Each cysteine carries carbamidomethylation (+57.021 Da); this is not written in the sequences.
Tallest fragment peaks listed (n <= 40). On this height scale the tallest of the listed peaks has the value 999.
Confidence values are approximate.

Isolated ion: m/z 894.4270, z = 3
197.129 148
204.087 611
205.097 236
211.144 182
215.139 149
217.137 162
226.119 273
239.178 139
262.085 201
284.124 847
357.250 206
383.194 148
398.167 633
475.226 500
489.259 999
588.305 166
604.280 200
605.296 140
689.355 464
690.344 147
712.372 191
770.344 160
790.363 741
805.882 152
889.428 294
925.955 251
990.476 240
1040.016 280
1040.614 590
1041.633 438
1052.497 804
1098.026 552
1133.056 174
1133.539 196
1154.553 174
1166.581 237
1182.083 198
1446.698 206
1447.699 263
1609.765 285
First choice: GFNPADVEAGLYGSHLYVWDWQR selected as M+1
Posterior probability: 0.90
Explained intensity: 52%
Bond coverage: 12 of 22
From protein: Methanethiol oxidase (SELENBP1, Q13228)
Protein positions: 213-235
Species: Homo sapiens
Measured neutral mass: 2680.259 Da (M+1 peak)
Residues the ladder does not order: G1-F2, N3-P4, A5-D6, A9-L11, G13-L16, W21-R23
Annotated peaks: 489.259 y(3) | 284.124 internal PAD | 1052.497 y(7) | 790.363 y(5) | 398.167 internal NPAD | 889.428 y(6) | 1609.765 y(12) | 1040.016 y(17)²⁺ | 1447.699 y(11)+i | 925.955 y(15)²⁺ | 990.476 y(16)²⁺ | 205.097 b(2) | 1446.698 y(11) | 604.280 y(4) | 1133.056 y(19)²⁺ | 805.882 b(16)-H2O²⁺ | 383.194 internal PADV

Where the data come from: Biological source: Homo sapiens. Experimental condition: material: colon mucosa biopsy; clinical group: rheumatoid arthritis, gastrointestinal healthy; method: label-free LC-MS/MS, Q Exactive Plus, positive DDA. Fragment ions were generated by HCD.